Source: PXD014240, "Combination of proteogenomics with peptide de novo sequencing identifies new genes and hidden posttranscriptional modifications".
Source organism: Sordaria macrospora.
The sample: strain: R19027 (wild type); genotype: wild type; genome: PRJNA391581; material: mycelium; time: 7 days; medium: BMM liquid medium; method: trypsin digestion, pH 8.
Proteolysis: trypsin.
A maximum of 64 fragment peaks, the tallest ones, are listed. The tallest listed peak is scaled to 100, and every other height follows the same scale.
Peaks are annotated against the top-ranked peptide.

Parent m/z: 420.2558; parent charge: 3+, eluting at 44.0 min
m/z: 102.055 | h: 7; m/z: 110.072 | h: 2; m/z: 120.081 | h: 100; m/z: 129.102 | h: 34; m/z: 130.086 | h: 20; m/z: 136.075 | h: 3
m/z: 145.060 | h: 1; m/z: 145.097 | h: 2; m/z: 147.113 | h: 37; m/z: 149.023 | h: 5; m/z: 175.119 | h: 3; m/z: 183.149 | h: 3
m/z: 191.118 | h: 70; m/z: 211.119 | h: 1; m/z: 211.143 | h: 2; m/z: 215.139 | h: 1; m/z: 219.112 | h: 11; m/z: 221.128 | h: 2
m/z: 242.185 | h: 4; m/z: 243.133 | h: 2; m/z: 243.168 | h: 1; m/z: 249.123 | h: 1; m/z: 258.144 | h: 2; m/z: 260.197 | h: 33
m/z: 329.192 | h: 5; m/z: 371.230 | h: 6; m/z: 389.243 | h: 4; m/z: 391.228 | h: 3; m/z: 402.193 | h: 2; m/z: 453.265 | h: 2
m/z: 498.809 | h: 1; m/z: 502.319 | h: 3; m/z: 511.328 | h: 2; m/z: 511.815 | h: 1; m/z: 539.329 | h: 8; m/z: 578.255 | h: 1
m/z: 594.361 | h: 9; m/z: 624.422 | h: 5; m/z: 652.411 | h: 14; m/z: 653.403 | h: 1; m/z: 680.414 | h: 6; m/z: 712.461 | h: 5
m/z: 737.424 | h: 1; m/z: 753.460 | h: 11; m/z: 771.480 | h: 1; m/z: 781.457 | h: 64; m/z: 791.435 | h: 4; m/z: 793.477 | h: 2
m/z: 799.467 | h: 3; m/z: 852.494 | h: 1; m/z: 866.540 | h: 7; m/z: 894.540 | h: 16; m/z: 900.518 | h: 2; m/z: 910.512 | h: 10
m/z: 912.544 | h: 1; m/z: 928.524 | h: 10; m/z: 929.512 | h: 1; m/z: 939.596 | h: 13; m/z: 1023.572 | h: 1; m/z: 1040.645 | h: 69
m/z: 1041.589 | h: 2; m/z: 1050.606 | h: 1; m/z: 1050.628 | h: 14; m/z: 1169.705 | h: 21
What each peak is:
147.113  y1 +K
260.197  y2 +L
389.243  y3 +E
502.319  y4 +I
712.461  y6 +PI
939.596  y8 +AR
1040.645  y9 +T
594.361  y10 2+ +F
219.112  b2 +AF
129.102  y1-H2O
130.086  y1-NH3
242.185  y2-H2O
243.168  y2-NH3
371.230  y3-H2O
1169.705  y10-H2O
191.118  a2
183.149  int(PI-CO)
211.143  int(PI)
215.139  int(IE-CO)
221.128  int(FT-CO)
243.133  int(IE)
249.123  int(FT)
329.192  int(TAR)
102.055  imm. E
120.081  imm. F
Rank 1: AFTARPIIELK 99%
Modified residues: none
Intensity explained: 68%
Species: Sordaria macrospora
Precursor neutral mass: 1257.746 Da
Cleavage: one end was not made by the enzyme
Residues whose order the peaks leave open: A4-R5, P6-I7